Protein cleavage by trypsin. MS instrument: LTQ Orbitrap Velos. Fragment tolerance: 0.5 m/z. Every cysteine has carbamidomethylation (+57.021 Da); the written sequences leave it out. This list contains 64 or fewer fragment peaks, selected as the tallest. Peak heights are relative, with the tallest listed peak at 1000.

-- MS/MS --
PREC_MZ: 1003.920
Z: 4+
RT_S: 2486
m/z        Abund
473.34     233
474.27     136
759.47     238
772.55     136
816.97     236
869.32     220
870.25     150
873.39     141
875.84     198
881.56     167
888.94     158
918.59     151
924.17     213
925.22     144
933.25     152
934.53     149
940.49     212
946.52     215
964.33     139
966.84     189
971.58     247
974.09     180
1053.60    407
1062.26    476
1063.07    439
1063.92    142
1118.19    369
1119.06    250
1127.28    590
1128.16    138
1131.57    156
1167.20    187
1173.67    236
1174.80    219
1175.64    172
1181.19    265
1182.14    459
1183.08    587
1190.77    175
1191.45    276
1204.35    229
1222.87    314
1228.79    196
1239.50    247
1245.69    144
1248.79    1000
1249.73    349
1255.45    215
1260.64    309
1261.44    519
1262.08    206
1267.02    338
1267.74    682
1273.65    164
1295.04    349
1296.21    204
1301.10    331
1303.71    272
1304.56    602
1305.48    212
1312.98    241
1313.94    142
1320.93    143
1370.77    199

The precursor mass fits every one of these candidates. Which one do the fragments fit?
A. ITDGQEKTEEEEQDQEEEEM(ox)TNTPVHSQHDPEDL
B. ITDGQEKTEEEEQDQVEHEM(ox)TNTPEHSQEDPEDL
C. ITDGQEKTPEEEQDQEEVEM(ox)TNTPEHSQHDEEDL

ITDGQEKTEEEEQDQEEEEM(ox)TNTPVHSQHDPEDL, listed as A. Series b and y, matched ions: 23 for A, 19 for B and 9 for C.

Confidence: 99%
Peak annotations: y4 (473.34) | y8 (940.49) | y11 (1273.65) | y18^2 (1062.26) | y19^2 (1127.28) | y20^2 (1191.45) | y21^2 (1248.79) | y22^2 (1312.98) | y23^3 (918.59) | y31^3 (1228.79) | y32^3 (1267.02) | b7 (772.55) | b8 (873.39) | b10 (1131.57) | b11 (1260.64) | b13^2 (759.47) | b14^2 (816.97) | b23^2 (1370.77)